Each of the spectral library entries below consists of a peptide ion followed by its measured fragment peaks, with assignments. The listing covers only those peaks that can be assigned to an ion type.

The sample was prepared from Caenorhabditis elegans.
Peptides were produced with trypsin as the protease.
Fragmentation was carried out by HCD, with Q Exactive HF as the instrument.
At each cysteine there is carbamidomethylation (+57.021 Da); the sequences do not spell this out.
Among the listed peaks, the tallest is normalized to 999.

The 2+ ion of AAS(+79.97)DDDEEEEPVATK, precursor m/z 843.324
129.1024	207	y1-H2O
130.0862	94	y1-NH3
143.0816	125	b2
147.1129	216	y1
169.1340	48	internal PV-CO
173.0923	27	internal AT
197.1279	26	internal PV
212.1026	36	b3-H3PO4
230.1496	47	y2-H2O
245.0760	37	internal DE
248.1604	427	y2
259.0927	38	internal EE
268.1664	39	internal PVA
301.1873	46	y3-H2O
310.0798	41	b3
319.1981	645	y3
327.1303	142	b4-H3PO4
369.2162	35	internal PVAT
418.2656	88	y4
442.1566	200	b5-H3PO4
515.3193	999	y5
557.1837	150	b6-H3PO4
626.3510	98	y6-H2O
644.3647	162	y6
686.2244	130	b7-H3PO4
758.8261	41	y14-H3PO4 2+
773.4067	343	y7
794.3340	186	prec-H3PO4 2+
815.2700	123	b8-H3PO4
884.4282	74	y8-H2O
902.4490	421	y8
944.3205	46	b9-H3PO4
1013.4864	47	y9-H2O
1031.4910	260	y9
1073.3639	86	b10-H3PO4
1146.5156	237	y10
1261.5428	128	y11
ID confidence: secure